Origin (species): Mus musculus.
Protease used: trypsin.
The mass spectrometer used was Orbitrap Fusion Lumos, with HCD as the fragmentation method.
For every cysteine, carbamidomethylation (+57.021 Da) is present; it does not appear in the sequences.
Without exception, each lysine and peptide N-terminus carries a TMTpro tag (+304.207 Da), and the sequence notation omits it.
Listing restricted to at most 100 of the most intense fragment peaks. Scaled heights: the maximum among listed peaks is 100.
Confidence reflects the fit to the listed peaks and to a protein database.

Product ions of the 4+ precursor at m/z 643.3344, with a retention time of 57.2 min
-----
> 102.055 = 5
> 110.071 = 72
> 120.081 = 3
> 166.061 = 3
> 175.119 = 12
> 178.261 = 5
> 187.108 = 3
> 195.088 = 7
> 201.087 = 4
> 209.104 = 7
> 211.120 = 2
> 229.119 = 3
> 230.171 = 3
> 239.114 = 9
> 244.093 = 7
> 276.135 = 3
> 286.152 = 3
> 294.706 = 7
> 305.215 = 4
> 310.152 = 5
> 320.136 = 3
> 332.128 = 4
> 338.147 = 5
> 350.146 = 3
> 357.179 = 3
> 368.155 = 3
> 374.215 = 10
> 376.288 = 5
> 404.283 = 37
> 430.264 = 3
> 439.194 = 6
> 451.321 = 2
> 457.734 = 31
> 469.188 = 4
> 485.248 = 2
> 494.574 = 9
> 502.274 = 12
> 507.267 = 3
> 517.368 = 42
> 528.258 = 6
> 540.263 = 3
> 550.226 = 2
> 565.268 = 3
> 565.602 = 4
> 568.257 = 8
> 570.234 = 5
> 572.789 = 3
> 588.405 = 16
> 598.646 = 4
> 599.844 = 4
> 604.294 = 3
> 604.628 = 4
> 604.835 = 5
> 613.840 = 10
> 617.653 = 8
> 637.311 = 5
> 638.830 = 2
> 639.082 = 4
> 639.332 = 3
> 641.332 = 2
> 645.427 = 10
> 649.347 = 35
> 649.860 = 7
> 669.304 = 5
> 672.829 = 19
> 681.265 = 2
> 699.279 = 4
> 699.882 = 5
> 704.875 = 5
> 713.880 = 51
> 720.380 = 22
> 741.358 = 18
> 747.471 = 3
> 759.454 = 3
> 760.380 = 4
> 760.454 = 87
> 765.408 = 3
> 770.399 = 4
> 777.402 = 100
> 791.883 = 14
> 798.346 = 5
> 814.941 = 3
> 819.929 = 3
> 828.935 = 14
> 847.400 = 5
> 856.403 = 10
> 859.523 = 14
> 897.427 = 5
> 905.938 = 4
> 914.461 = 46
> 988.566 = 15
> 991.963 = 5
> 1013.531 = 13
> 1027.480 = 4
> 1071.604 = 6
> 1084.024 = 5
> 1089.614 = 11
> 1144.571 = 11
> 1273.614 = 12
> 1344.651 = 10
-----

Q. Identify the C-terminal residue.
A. Arginine [R].

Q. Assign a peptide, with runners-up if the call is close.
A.
1. VLAGDVETHAEMVHGAFQAQR - 99%

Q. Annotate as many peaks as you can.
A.
175.119,y1+ +R
374.215,y3+ +AQ
502.274,y4+ +Q
649.347,y5+ +F
720.380,y6+ +A
777.402,y7+ +G
914.461,y8+ +H
457.734,y8++
1013.531,y9+ +V
507.267,y9++
1144.571,y10+ +M
572.789,y10++
1273.614,y11+ +E
637.311,y11++
1344.651,y12+ +A
672.829,y12++
741.358,y13++ +H
494.574,y13+++
791.883,y14++ +T
528.258,y14+++
856.403,y15++ +E
905.938,y16++ +V
604.294,y16+++
991.963,y18++ +GD
1027.480,y19++ +A
1084.024,y20++ +L
404.283,b1+ +V
517.368,b2+ +L
588.405,b3+ +A
645.427,b4+ +G
760.454,b5+ +D
859.523,b6+ +V
988.566,b7+ +E
1089.614,b8+ +T
613.840,b9++ +H
713.880,b11++ +AE
828.935,b13++ +MV
598.646,b14+++ +H
617.653,b15+++ +G
641.332,b16+++ +A
286.152,y2-NH3+
485.248,y4-NH3+
760.380,y7-NH3+
897.427,y8-NH3+
847.400,y15-H2O++
1071.604,b8-H2O+
604.835,b9-H2O++
704.875,b11-H2O++
770.399,b12-H2O++
819.929,b13-H2O++
376.288,a1+
638.830,precursor-H2O++++
639.082,precursor-NH3++++
195.088,internal HG
201.087,internal AE
209.104,internal HA
211.120,internal TH-CO
229.119,internal VE
239.114,internal TH
244.093,internal AGD
276.135,internal FQ
310.152,internal THA
320.136,internal HAE-H2O
332.128,internal AEM
338.147,internal HAE
350.146,internal ETH-H2O
357.179,internal LAGD
368.155,internal ETH
439.194,internal ETHA
469.188,internal HAEM
102.055,imm. E
110.071,imm. H
120.081,imm. F
305.215,intact tag
604.628,y16+++ 13C
639.332,precursor-NH3++++ 13C

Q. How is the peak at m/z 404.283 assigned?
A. Peak at m/z 404.283, assigned b1+: the first residue (V), charge 1+.